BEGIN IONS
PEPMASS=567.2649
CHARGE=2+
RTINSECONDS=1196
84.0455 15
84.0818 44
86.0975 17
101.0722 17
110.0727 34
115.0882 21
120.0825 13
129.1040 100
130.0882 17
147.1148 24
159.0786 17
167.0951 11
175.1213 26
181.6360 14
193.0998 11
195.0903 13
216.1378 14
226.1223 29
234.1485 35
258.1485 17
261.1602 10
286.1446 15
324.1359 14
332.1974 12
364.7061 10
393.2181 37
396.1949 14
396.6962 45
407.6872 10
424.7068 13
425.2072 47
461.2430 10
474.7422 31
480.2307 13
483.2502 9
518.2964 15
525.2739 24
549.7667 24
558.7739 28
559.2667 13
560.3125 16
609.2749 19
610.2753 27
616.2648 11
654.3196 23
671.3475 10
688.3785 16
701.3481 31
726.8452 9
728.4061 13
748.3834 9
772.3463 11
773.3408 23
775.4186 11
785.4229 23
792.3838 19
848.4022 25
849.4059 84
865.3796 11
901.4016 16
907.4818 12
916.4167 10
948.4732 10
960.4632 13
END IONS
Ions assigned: imm. E-H2O at 84.0455, imm. K-NH3 at 84.0818, imm. Q at 101.0722, imm. H at 110.0727, y1-H2O at 129.1040, y1-NH3 at 130.0882, y1 at 147.1148, a2 at 159.0786, y2-H2O at 216.1378, y2 at 234.1485, a3 at 258.1485, b3 at 286.1446, internal GHE at 324.1359, y6 2+ at 396.1949, y7 2+ at 424.7068, b5 at 480.2307, y4 at 525.2739, b6 at 609.2749, y5 at 654.3196, b7 at 772.3463, y7 at 848.4022
Best match: (fo)-SAVGHEYQSK
Confidence in the match: more likely than not
Precursor neutral mass: 1132.515 Da

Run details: Origin (species): Mus musculus. Sample conditions: material: keratinocytes; genotype: Cre-inducible TurboID-MAP3K1 transgenic. Digestion was done with trypsin. Instrument and fragmentation method: Orbitrap Eclipse, HCD.